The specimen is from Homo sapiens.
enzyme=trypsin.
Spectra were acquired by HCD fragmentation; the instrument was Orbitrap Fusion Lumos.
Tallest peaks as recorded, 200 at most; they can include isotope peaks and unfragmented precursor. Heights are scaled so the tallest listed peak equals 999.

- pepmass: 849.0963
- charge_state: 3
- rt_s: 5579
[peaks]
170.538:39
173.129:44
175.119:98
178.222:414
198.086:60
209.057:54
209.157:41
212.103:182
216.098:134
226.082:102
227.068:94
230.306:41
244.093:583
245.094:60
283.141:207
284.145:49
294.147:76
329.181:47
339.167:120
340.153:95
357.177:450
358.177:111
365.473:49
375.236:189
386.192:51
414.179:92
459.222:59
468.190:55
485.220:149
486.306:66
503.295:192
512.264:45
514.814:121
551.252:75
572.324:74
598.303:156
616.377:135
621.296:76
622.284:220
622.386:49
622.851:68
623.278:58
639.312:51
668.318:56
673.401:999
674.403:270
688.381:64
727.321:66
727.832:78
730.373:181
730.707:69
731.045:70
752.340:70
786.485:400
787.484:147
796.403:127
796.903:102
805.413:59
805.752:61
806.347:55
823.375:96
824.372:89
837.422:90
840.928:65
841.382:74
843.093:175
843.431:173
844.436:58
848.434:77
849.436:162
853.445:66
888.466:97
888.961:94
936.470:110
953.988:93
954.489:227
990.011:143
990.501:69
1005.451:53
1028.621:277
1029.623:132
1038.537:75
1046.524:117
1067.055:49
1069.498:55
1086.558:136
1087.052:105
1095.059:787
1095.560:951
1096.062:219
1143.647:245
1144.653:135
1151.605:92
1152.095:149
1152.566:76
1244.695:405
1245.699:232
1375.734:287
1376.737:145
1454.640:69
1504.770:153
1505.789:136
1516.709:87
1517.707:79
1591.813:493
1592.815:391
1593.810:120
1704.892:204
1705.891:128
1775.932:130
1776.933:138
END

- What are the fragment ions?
  * 175.119 = y1
* 212.103 = internal-PN
* 216.098 = a2
* 226.082 = b2-H2O
* 227.068 = b2-NH3
* 244.093 = b2
* 245.094 = b2 13C
* 283.141 = internal-PNA
* 284.145 = internal-PNA 13C
* 329.181 = a3
* 339.167 = b3-H2O
* 340.153 = b3-NH3
* 357.177 = b3
* 375.236 = y3
* 414.179 = internal-PNAM
* 459.222 = internal-TDK(gg)
* 485.220 = internal-PNAMA
* 503.295 = y4
* 514.814 = y8++
* 551.252 = b5-NH3
* 572.324 = y9++
* 598.303 = internal-PNAMAI
* 616.377 = y5
* 621.296 = b6-H2O
* 622.284 = b6-NH3
* 622.851 = y10++
* 639.312 = b6
* 673.401 = y6
* 674.403 = y6 13C
* 688.381 = y11++
* 730.373 = y19+++
* 730.707 = y19+++ 13C
* 731.045 = y19+++ 13C2
* 752.340 = b7-H2O
* 786.485 = y7
* 787.484 = y7 13C
* 796.403 = y13++
* 796.903 = y13++ 13C
* 823.375 = b8-H2O
* 824.372 = b8-H2O 13C
* 841.382 = b8
* 843.093 = precursor-H2O+++
* 843.431 = precursor-H2O+++ 13C
* 888.466 = y15++
* 888.961 = y15++ 13C
* 936.470 = b9-H2O
* 953.988 = y16++
* 1028.621 = y8
* 1029.623 = y8 13C
* 1046.524 = y18++
* 1086.558 = y19-NH3++
* 1087.052 = y19-NH3++ 13C
* 1095.059 = y19++
* 1095.560 = y19++ 13C
* 1096.062 = y19++ 13C2
* 1143.647 = y9
* 1144.653 = y9 13C
* 1151.605 = y20++
* 1244.695 = y10
* 1245.699 = y10 13C
* 1375.734 = y11
* 1376.737 = y11 13C
* 1504.770 = y12
* 1591.813 = y13
* 1592.815 = y13 13C
* 1593.810 = y13 13C2
* 1704.892 = y14
* 1705.891 = y14 13C
* 1775.932 = y15
* 1776.933 = y15 13C

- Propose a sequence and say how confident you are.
  QDLPNAMAISEMTDK(gg)LGLQSLR (0.99)